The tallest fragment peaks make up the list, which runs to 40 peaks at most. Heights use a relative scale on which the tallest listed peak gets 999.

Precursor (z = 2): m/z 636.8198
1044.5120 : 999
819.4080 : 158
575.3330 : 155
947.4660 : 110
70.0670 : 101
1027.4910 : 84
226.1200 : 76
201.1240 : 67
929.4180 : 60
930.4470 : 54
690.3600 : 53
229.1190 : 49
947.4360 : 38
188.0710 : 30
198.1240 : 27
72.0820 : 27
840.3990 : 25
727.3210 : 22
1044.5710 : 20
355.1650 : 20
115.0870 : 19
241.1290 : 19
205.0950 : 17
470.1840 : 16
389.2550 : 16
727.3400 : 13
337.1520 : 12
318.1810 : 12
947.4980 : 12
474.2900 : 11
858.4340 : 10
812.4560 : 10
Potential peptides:
  VEPQEDTRLW: 99%
Mods: none | Elemental formula: C56H85N15O19 | Calculated mass: 1271.6146 Da | Precursor error: +8.2 ppm | Matched intensity: 87% | Bonds covered: 8 of 9 | Order not shown by the fragments: V1-E2
Annotation: 1044.5120 [y8], 819.4080 [y6], 575.3330 [y4], 947.4660 [y7], 70.0670 [immonium P], 1027.4910 [y8-NH3], 226.1200 [int(PQ)], 201.1240 [a2], 930.4470 [y7-NH3], 690.3600 [y5], 229.1190 [b2], 198.1240 [int(PQ-CO)], 72.0820 [immonium V], 355.1650 [int(EPQ)], 205.0950 [y1], 727.3400 [int(PQEDTR)], 337.1520 [int(EPQ-H2O)], 318.1810 [y2], 474.2900 [y3]

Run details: The sample comes from Homo sapiens. Conditions of this sample: strain: LCL 721.220; material: B-lymphoblast cell line; genotype: HLA-B*44:02 with tapasin; extract: MHC class I immunoaffinity purified peptides, acid eluted; fraction: 7. Measurement was carried out with no protease digestion. The instrument was TripleTOF 5600.